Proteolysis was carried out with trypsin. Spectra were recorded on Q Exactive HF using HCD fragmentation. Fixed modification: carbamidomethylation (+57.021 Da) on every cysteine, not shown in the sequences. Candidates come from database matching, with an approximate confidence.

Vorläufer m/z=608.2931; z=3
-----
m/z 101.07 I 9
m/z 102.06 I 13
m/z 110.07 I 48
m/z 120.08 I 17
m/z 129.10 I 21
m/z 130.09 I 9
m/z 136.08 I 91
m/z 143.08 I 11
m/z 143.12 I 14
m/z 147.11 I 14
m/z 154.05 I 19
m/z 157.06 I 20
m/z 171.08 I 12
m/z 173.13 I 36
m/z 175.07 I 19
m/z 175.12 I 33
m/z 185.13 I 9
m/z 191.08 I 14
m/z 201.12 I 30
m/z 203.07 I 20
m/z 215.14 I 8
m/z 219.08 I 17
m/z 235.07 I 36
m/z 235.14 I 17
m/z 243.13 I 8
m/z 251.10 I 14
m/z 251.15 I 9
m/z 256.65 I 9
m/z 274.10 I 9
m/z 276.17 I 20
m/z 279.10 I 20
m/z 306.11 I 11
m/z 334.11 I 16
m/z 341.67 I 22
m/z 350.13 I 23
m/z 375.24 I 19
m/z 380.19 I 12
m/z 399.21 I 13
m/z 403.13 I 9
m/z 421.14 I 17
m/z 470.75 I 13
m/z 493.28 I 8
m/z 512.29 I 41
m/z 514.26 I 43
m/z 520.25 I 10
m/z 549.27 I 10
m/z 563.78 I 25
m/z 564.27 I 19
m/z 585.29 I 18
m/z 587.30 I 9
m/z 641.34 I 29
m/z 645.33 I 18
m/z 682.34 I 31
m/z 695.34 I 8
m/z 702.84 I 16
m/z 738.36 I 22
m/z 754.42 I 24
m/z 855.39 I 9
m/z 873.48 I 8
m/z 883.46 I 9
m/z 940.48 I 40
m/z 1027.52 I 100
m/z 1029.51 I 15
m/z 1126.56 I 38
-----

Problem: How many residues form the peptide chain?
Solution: Number of residues: 16.

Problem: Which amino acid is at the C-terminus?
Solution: Arginine [R].

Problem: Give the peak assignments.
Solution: [(102.06, "imm E"), (110.07, "imm H"), (136.08, "imm Y"), (173.13, "a2"), (175.12, "y1"), (191.08, "int(M[+15.9949]A-CO)"), (201.12, "b2"), (215.14, "int(EL-CO)"), (219.08, "int(M[+15.9949]A)"), (235.07, "int(SM[+15.9949])"), (243.13, "int(EL)"), (251.10, "int(DY-CO)"), (256.65, "y4^2"), (274.10, "int(SGE)"), (276.17, "y2"), (279.10, "int(DY)"), (306.11, "int(SM[+15.9949]A)"), (334.11, "int(M[+15.9949]AD)"), (350.13, "int(ADY)"), (375.24, "y3"), (380.19, "int(LEH)"), (421.14, "int(SM[+15.9949]AD)"), (470.75, "y8^2"), (512.29, "y4"), (514.26, "y9^2"), (641.34, "y5"), (645.33, "y11^2"), (702.84, "y12^2"), (738.36, "y13^2"), (754.42, "y6"), (855.39, "y15^2"), (883.46, "y7"), (940.48, "y8"), (1027.52, "y9")]

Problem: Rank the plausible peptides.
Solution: ISM[+15.9949]ADYVSGELEHVTR
Estimated confidence: almost certain, 99%
Alternative assignments: n/a

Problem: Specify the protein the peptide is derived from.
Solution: ATP-dependent 6-phosphofructokinase, liver type (Pfkl, P12382), residues 756 to 771.

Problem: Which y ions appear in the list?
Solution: y1, y2, y3, y4, y5, y6, y7, y8, y9, y11, y12, y13 and y15.

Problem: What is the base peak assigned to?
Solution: What appears at m/z 1027.52 is y9, namely the last 9 residues (SGELEHVTR), charge 1+.

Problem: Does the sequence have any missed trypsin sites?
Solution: No missed sites.